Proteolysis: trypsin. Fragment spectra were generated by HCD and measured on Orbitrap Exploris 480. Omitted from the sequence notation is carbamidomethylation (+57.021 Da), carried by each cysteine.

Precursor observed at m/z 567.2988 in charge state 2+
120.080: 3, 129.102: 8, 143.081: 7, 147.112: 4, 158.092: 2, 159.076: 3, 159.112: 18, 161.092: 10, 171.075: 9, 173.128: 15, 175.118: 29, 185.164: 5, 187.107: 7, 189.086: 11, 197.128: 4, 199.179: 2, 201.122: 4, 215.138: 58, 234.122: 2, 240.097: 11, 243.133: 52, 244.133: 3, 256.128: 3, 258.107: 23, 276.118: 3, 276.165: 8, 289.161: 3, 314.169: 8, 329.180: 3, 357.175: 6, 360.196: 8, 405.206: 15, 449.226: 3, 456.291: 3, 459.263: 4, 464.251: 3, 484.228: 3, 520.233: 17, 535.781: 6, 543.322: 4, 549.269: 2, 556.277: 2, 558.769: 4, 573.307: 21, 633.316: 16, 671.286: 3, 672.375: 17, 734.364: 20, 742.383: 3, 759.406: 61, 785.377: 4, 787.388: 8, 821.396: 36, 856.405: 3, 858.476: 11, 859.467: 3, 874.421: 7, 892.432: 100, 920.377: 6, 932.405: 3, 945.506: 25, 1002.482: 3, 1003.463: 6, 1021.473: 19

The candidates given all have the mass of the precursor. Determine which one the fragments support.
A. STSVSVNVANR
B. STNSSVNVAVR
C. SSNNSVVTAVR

A, which is STSVSVNVANR. b and y ions with a match: 11 for A, 3 for B and 1 for C.

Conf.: 99%
Assigned peaks: y1-NH3+ = 158.092, a2+ = 161.092, b2-H2O+ = 171.075, y1+ = 175.118, b2+ = 189.086, b3-H2O+ = 258.107, b3+ = 276.118, y2+ = 289.161, b4-H2O+ = 357.175, y3+ = 360.196, y4+ = 459.263, y9-H2O++ = 464.251, y5-NH3+ = 556.277, y5+ = 573.307, y6+ = 672.375, y7-NH3+ = 742.383, y7+ = 759.406, y8+ = 858.476, y9+ = 945.506